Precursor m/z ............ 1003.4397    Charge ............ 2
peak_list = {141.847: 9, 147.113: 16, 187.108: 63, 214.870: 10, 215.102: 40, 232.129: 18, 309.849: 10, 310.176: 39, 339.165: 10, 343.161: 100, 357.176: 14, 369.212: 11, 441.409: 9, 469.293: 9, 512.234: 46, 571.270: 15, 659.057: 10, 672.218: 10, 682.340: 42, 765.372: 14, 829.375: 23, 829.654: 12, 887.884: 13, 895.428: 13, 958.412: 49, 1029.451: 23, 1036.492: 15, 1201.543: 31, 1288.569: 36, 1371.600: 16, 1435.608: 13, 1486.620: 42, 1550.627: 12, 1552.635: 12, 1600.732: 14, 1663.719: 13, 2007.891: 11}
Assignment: DVQLDM(ox)STAAEM(ox)GISDYK (confident)
Modifications: oxidation on M6 and oxidation on M12
Theoretical neutral mass: 2004.8656 Da
Precursor error: -0.4 ppm
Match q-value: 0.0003
Protein match: HSP20-like chaperone (NVIE_017290, A0A060HLA3)
Residues: 104-121
Taxon: Nitrososphaera viennensis
Precursor neutral mass: 2004.865 Da
Interpreted peaks: 147.113: y1 | 310.176: y2 | 512.234: y4 | 682.340: y6 | 829.375: y7 | 958.412: y8 | 1029.451: y9 | 1201.543: y11 | 1288.569: y12 | 1435.608: y13 | 1550.627: y14 | 1663.719: y15 | 215.102: b2 | 343.161: b3 | 571.270: b5 | 765.372: y7-CH4SO | 1036.492: y10-CH4SO | 1371.600: y13-CH4SO | 887.884: y16-NH3²⁺ | 187.108: a2 | 357.176: int(QLD)

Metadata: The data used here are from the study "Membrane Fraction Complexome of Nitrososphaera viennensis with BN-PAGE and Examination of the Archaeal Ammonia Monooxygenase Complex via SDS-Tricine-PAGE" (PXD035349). Source species: Nitrososphaera viennensis EN76. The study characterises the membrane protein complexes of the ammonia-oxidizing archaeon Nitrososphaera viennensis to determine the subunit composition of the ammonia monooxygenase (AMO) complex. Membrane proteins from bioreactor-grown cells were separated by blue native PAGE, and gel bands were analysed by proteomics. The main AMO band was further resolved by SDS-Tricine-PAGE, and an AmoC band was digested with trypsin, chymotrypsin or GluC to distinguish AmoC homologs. Conditions of this sample: strain: EN76; material: membrane fraction; medium: freshwater medium with ammonium chloride and pyruvate; setting: continuous bioreactor culture; extract: n-dodecyl-beta-D-maltoside solubilised membrane proteins, gel bands. The proteins were cleaved with trypsin. Instrument of acquisition: Q Exactive HF. Where isotope peaks gave a fragment's charge, it was converted to its singly charged m/z.